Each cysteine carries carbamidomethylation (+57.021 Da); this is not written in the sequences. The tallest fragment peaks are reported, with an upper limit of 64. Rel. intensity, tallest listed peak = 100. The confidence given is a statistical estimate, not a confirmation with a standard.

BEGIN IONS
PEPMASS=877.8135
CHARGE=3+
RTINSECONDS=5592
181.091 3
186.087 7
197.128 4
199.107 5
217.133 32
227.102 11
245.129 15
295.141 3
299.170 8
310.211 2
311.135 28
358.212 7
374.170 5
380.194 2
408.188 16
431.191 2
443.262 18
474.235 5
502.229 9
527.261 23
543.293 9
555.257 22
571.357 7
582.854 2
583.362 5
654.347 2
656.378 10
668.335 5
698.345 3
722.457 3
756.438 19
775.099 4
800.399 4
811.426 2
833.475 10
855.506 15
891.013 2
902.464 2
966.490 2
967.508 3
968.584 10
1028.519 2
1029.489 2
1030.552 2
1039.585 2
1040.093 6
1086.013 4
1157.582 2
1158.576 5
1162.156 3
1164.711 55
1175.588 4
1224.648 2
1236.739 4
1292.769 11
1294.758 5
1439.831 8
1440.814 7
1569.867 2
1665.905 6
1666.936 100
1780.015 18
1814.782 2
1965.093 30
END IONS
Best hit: [-17.0265]-QAQPFLGQLPEFGAPVIVGQKPAQK
Certainty: 0.99
Molecular formula: C123H191N31O33; Mass error: -1.3 ppm; Matched intensity: 48%; Backbone bonds with an ion: 13 of 24; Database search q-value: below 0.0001; Protein match: Biotin carboxylase (SMACR_09567, A0A8S8ZG96); Position in protein: 769-793
Assigned peaks: int(LGQ) 299.170 | int(PVI) 310.211 | b3 311.135 | int(PFL) 358.212 | int(PEF) 374.170 | a4 380.194 | b4 408.188 | int(PEFG) 431.191 | y4 443.262 | int(PEFGA) 502.229 | a5 527.261 | int(PFLGQ) 543.293 | b5 555.257 | y5 571.357 | y11++ 582.854 | int(PFLGQL) 656.378 | b6 668.335 | y7 756.438 | y16++ 833.475 | y8 855.506 | y9 968.584 | y11 1164.711 | y13 1292.769 | y14 1439.831

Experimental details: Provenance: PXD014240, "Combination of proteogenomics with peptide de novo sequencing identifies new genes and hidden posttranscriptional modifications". Species of origin: Sordaria macrospora. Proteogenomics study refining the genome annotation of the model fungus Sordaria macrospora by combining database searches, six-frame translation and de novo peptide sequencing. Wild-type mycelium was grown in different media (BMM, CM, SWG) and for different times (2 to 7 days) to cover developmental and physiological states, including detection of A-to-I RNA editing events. Recorded for this sample: strain: R19027 (wild type); genotype: wild type; genome: PRJNA391581; material: mycelium; time: 7 days; medium: BMM liquid medium; method: trypsin digestion, pH 8. The digest was prepared with trypsin.